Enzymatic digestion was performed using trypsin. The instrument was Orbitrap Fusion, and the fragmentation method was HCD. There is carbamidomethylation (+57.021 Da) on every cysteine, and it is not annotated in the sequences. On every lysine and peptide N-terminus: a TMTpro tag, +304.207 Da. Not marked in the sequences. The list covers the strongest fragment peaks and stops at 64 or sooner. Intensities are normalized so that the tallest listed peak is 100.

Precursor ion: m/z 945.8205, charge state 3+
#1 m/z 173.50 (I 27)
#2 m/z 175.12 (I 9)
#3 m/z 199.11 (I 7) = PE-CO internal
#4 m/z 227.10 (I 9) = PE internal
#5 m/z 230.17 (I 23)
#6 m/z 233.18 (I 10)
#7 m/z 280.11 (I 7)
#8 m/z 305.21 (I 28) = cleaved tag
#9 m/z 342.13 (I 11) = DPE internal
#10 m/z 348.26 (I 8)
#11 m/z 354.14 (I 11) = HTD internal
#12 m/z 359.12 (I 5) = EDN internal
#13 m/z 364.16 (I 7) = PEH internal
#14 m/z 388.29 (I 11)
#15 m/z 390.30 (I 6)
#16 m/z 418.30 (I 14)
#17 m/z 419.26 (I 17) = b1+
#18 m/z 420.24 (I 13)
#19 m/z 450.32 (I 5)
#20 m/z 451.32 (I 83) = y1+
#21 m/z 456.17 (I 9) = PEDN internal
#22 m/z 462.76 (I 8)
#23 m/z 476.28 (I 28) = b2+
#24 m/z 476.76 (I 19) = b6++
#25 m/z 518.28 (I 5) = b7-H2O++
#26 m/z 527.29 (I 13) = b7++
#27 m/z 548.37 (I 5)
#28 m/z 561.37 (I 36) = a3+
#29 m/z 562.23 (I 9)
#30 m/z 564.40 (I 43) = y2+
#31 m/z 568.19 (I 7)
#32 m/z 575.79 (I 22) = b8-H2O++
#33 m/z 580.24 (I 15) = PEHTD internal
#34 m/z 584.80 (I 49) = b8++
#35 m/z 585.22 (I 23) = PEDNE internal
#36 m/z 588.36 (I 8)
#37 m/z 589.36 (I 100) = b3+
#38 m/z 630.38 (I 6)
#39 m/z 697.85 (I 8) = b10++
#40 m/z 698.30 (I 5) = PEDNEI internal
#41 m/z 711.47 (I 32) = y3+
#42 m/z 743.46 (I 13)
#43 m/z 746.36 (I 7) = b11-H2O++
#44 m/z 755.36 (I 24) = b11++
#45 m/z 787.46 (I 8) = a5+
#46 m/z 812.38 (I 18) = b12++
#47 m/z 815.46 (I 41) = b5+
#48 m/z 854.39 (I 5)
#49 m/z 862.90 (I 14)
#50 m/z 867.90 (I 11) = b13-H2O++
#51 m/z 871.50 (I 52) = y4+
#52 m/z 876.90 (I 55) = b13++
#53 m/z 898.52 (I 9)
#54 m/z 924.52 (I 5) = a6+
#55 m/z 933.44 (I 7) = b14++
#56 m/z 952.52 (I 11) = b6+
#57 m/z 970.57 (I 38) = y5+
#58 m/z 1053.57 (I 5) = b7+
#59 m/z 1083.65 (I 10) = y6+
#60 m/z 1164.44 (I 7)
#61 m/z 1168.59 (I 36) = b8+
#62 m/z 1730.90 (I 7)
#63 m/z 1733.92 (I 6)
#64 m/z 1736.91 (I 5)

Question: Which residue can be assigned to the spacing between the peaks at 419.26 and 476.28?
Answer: That is a gap of 57.02, so it matches glycine (G) (residue mass 57.02).

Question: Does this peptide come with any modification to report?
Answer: No modifications to list.

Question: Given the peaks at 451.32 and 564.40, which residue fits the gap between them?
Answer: Measured gap 113.08 versus residue mass 113.08: a match to leucine or isoleucine (L/I).

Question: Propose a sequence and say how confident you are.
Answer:
1) NGLPEHTDPEDNEIVCFLK, probability 0.99

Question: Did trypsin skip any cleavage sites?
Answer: No missed cleavages.

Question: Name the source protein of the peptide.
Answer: GTPase activating protein and VPS9 domains 1 (Gapvd1, A0A8I5Y674), residues 1124 to 1142.